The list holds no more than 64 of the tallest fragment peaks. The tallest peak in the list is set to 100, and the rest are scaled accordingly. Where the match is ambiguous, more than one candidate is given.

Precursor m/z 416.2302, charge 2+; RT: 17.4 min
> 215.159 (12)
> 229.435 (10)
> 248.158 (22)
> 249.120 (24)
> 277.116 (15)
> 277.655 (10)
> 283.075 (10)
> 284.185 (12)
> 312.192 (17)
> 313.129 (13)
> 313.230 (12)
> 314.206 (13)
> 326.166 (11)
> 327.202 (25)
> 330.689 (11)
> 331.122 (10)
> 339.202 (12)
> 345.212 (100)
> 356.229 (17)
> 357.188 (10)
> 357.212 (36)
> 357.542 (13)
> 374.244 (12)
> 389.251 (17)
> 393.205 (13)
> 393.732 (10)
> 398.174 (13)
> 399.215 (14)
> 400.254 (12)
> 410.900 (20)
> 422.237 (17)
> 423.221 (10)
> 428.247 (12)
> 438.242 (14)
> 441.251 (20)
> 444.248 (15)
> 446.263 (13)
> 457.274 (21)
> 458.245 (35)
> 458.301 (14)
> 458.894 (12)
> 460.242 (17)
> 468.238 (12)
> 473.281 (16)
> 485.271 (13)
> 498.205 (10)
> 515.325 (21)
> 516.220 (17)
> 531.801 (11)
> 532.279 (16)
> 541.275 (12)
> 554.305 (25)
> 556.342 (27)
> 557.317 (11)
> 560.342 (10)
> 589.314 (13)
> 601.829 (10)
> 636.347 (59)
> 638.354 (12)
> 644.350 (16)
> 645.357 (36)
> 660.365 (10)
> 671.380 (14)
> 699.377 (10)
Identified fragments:
248.158,y2
345.212,y3
458.301,y4
327.202,y3-H2O
Putative peptide: [+57.0215]-NTTIPTK
Confidence: 35%
Runners-up: none of these (65%)
Precursor neutral mass: 830.446 Da

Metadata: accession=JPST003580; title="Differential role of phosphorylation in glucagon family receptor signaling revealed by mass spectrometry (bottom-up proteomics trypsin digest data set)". Biological source: Homo sapiens. Sample conditions: strain: FreeStyle 293-F; material: cells; treatment: biotinylated GCGR agonist; dose: 1 µM; time: 10 min. The protease here was trypsin.